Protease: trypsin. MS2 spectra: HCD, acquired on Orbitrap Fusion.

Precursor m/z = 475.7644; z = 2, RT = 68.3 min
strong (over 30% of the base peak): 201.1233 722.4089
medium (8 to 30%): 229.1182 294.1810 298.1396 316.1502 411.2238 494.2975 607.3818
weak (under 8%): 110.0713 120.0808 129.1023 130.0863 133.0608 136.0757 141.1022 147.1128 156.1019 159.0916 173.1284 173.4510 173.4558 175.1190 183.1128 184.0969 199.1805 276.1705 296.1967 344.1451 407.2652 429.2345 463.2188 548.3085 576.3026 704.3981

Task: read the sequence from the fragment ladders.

In neutral form, the 2+ precursor at m/z 475.7644 has a mass of 949.514 Da.

Stepping through the y ions from the C-terminus, beginning from water plus a proton (19.018):
y1 147.1128: +128.0950 = K
y2 294.1810: +147.0682 = F
y3 407.2652: +113.0842 = L/I
y4 494.2975: +87.0323 = S
y5 607.3818: +113.0843 = L/I
y6 722.4089: +115.0271 = D
Going from the last y ion to the whole peptide (MH+): 228.11 = a gap that may be D + L/I, or E + V, or M + P (this step gives no order)

The b series goes from the N-terminus, and its starting value is a proton (1.007):
b2 229.1182: +228.1109 = a gap that may be D + L/I, or E + V, or M + P (this step gives no order)
b3 344.1451: +115.0269 = D

Combined: <gap 228.1109>DLSLFK. These steps give only the mass of each gap. Any L could be I.

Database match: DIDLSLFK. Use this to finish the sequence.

228.1109 Da is DI, whose residues add up to 228.111.
Whole peptide: calculated 949.512 Da, measured 949.514.

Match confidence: near certain, 99%
Assigned peaks: 120.0808 F immonium, 129.1023 y(1)-H2O, 130.0863 y(1)-NH3, 147.1128 y(1), 201.1233 a(2), 229.1182 b(2), 276.1705 y(2)-H2O, 294.1810 y(2), 316.1502 a(3), 344.1451 b(3), 407.2652 y(3), 429.2345 int IDLS, 494.2975 y(4), 607.3818 y(5), 704.3981 y(6)-H2O, 722.4089 y(6)